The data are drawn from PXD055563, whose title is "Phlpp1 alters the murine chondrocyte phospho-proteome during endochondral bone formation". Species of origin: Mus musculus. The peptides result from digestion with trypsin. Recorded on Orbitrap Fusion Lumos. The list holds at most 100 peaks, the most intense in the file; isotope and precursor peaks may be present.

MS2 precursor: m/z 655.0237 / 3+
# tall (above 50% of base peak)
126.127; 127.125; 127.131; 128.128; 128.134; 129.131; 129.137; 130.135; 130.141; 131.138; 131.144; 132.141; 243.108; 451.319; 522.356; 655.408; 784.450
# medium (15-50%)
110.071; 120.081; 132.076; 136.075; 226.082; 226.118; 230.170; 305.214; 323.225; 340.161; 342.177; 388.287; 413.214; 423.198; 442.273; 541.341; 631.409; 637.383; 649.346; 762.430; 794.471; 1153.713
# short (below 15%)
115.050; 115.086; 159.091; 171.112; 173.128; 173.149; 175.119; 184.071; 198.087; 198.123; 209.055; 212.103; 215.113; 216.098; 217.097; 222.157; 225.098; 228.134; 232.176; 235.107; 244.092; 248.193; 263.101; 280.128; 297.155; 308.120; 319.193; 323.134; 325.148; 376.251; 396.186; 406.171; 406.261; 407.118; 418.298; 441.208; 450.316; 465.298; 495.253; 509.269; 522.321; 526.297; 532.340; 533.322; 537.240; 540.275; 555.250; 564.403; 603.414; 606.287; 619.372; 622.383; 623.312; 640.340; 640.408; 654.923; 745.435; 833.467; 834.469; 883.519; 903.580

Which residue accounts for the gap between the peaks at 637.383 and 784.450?
Delta = 147.067; match: phenylalanine (F) (residue mass 147.068).

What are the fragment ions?
127.125 is tag reporter, 451.319 is y1, 127.131 is tag reporter, 130.141 is tag reporter, 130.135 is tag reporter, 126.127 is tag reporter, 132.141 is tag reporter, 129.131 is tag reporter, 131.138 is tag reporter, 128.134 is tag reporter, 128.128 is tag reporter, 131.144 is tag reporter, 129.137 is tag reporter, 243.108 is b2, 784.450 is y4, 522.356 is y2, 649.346 is precursor-NH3(3+), 637.383 is y3, 342.177 is b3, 305.214 is cleaved tag, 120.081 is imm. F, 226.118 is internal PQ, 226.082 is b2-NH3, 340.161 is internal NPQ, 413.214 is b4, 325.148 is b3-NH3, 441.208 is internal PQNT, 396.186 is b4-NH3, 526.297 is b5, 640.340 is b6, 198.087 is internal NT-H2O, 263.101 is internal FD, 883.519 is y5, 319.193 is y3(2+), 228.134 is internal QV, 235.107 is internal FD-CO, 216.098 is internal NT, 623.312 is b6-NH3, 509.269 is b5-NH3, 171.112 is internal VA, 198.123 is internal PQ-CO, 540.275 is internal PQNTV, 215.113 is a2, 619.372 is y3-H2O, 212.103 is internal NP, 225.098 is b2-H2O

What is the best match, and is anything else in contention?
1. NQVALNPQNTVFDAK[+304.2071] - high

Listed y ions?
y1, y2, y3, y4 and y5.

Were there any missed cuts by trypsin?
There are none.

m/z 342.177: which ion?
That's b3 at m/z 342.177, in other words the first 3 residues (NQV), charge 1+.